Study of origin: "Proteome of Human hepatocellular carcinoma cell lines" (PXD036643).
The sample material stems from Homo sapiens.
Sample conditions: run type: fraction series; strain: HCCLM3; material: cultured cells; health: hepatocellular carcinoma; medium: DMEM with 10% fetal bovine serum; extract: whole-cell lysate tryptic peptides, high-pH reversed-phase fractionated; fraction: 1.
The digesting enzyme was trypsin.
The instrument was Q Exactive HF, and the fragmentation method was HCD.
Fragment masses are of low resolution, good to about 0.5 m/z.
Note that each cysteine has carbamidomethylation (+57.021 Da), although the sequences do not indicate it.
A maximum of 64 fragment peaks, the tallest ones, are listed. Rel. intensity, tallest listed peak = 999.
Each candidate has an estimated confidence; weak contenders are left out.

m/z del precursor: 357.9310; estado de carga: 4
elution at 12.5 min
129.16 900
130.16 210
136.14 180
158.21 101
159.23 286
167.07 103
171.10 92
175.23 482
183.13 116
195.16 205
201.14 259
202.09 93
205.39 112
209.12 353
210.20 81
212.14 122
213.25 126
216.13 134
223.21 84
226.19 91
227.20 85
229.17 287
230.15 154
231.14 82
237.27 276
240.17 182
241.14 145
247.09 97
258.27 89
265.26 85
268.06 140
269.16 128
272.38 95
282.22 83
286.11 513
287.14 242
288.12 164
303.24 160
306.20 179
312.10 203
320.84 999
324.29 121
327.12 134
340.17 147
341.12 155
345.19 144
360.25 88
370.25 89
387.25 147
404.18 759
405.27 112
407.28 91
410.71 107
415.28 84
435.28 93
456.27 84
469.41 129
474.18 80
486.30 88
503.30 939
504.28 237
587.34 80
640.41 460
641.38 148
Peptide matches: {"SKEEESVHVTQR": "99%"}
Modifications: none; Chemical formula: C58H97N19O23; Error: -3.9 ppm; Matched intensity: 38%; Bonds covered: 9 of 11; Protein match: Origin recognition complex subunit 3 (ORC3, Q9UBD5); Residues: 164-175; Taxon: Homo sapiens; Neutral mass: 1427.695 Da; Residues the ladder does not order: S1-K2, E5-S6
Labelled peaks:
129.16 900 <?>
130.16 210 <?>
136.14 180 <?>
158.21 101 <?>
159.23 286 <?>
167.07 103 <?>
171.10 92 <?>
175.23 482 <y1>
183.13 116 <?>
195.16 205 <?>
201.14 259 <?>
202.09 93 <?>
205.39 112 <?>
209.12 353 <?>
210.20 81 <?>
212.14 122 <?>
213.25 126 <?>
216.13 134 <b2>
223.21 84 <?>
226.19 91 <?>
227.20 85 <?>
229.17 287 <?>
230.15 154 <?>
231.14 82 <?>
237.27 276 <?>
240.17 182 <?>
241.14 145 <?>
247.09 97 <?>
258.27 89 <?>
265.26 85 <?>
268.06 140 <?>
269.16 128 <?>
272.38 95 <?>
282.22 83 <?>
286.11 513 <?>
287.14 242 <?>
288.12 164 <?>
303.24 160 <y2>
306.20 179 <?>
312.10 203 <?>
320.84 999 <y5++>
324.29 121 <?>
327.12 134 <?>
340.17 147 <?>
341.12 155 <?>
345.19 144 <b3>
360.25 88 <?>
370.25 89 <y6++>
387.25 147 <?>
404.18 759 <y3>
405.27 112 <y3 iso1>
407.28 91 <?>
410.71 107 <?>
415.28 84 <?>
435.28 93 <?>
456.27 84 <b4-H2O>
469.41 129 <?>
474.18 80 <b4>
486.30 88 <y4-NH3>
503.30 939 <y4>
504.28 237 <y4 iso1>
587.34 80 <?>
640.41 460 <y5>
641.38 148 <y5 iso1>